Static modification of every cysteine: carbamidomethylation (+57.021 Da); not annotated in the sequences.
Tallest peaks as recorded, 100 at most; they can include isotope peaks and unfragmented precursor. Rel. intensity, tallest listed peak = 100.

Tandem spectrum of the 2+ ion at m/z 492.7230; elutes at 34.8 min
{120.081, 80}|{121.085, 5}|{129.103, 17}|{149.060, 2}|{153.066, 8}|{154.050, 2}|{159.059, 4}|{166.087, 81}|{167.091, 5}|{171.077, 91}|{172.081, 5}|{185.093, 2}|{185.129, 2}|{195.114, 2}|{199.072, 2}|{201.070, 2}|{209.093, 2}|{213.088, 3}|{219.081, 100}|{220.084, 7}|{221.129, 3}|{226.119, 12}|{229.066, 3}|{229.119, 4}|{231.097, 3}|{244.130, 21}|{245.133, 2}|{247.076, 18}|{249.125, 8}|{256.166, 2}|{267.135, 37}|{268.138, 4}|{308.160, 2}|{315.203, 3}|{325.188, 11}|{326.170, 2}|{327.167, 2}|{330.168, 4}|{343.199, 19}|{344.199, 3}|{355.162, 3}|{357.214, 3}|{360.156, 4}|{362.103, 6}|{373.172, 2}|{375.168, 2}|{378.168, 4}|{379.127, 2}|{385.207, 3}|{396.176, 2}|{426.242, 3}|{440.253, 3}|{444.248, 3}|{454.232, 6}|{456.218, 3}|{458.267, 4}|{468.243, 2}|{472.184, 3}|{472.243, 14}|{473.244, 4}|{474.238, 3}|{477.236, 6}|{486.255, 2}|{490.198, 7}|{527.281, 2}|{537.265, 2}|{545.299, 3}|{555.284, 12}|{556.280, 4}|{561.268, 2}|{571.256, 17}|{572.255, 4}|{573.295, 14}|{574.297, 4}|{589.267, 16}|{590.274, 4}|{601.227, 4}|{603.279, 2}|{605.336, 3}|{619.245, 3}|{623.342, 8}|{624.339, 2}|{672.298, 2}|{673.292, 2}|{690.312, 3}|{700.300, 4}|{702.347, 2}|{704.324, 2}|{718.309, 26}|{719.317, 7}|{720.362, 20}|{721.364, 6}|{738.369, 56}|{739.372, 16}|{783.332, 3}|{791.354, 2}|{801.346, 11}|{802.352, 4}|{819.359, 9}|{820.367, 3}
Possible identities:
#1 DMDKVETF (near certain)
Chemical formula: C42H65N9O16S
Measured neutral mass: 983.431 Da
Residues the ladder does not order: D1-M2
Peak assignments: 219.081 a2, 166.087 y1, 120.081 immonium F, 738.369 y6, 267.135 y2, 718.309 b6, 244.130 internal DK, 720.362 y6-H2O, 343.199 internal DKV, 247.076 b2, 571.256 b5-H2O, 589.267 b5, 739.372 y6 M+1, 472.243 internal DKVE, 801.346 b7-H2O, 819.359 b7, 623.342 y5, 249.125 y2-H2O, 719.317 b6 M+1, 220.084 a2 M+1, 490.198 b4, 721.364 y6-H2O M+1, 362.103 b3, 477.236 y4-H2O, 121.085 immonium F M+1, 167.091 y1 M+1, 378.168 y3-H2O, 590.274 b5 M+1, 572.255 b5-H2O M+1, 700.300 b6-H2O, 802.352 b7-H2O M+1, 229.119 internal VE, 330.168 internal VET, 473.244 internal DKVE M+1, 268.138 y2 M+1, 820.367 b7 M+1, 690.312 a6, 474.238 internal MDKV, 229.066 b2-H2O, 357.214 internal KVE, 213.088 internal ET-H2O, 605.336 y5-H2O, 231.097 internal ET, 344.199 internal DKV M+1, 472.184 b4-H2O, 396.176 y3, 375.168 internal MDK, 245.133 internal DK M+1

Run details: Biological source: Homo sapiens. Fragmentation mode: HCD.